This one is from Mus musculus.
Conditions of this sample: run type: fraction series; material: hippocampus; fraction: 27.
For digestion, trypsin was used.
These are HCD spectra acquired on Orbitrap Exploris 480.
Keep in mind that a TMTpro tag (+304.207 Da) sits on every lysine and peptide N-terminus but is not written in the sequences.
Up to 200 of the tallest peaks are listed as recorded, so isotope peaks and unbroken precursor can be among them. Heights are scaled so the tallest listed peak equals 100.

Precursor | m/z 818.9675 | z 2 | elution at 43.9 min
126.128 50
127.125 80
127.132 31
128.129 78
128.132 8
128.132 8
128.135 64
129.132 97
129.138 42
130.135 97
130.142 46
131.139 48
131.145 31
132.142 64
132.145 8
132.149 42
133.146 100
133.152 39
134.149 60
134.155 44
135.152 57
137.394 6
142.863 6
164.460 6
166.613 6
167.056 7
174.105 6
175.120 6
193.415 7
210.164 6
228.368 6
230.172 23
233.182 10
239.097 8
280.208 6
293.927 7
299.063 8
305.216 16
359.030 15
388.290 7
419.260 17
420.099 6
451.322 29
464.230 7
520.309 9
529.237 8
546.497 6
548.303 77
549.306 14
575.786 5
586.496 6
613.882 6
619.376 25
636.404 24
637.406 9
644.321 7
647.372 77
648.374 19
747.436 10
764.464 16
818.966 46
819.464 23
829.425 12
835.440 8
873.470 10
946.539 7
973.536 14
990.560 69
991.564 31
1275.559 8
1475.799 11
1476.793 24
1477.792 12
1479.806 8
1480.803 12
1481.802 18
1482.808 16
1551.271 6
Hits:
* NEVPEQGQK (99%)
Chemical formula: C58[13C]14H119N15[15N]4O23 | Monoisotopic mass: 1635.9077 Da | Error: +7.8 ppm | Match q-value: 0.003 | Protein: LIM and calponin homology domains-containing protein 1 (Limch1, Q3UH68) | Order taken from the database: P4-E5, G7-Q8
Identified fragments:
126.128,reporter
127.125,reporter
127.132,reporter
128.129,reporter
128.132,reporter
128.132,reporter
128.135,reporter
129.132,reporter
129.138,reporter
130.135,reporter
130.142,reporter
131.139,reporter
131.145,reporter
132.142,reporter
132.145,reporter
132.149,reporter
133.146,reporter
133.152,reporter
134.149,reporter
134.155,reporter
135.152,reporter
305.216,cleaved tag
419.260,b1
451.322,y1
520.309,a2
548.303,b2
549.306,b2+i
619.376,a3
636.404,y3
637.406,y3+i
647.372,b3
648.374,b3+i
747.436,y4-NH3
764.464,y4
818.966,precursor^2
819.464,precursor^2+i
873.470,b5
973.536,y6-NH3
990.560,y6
991.564,y6+i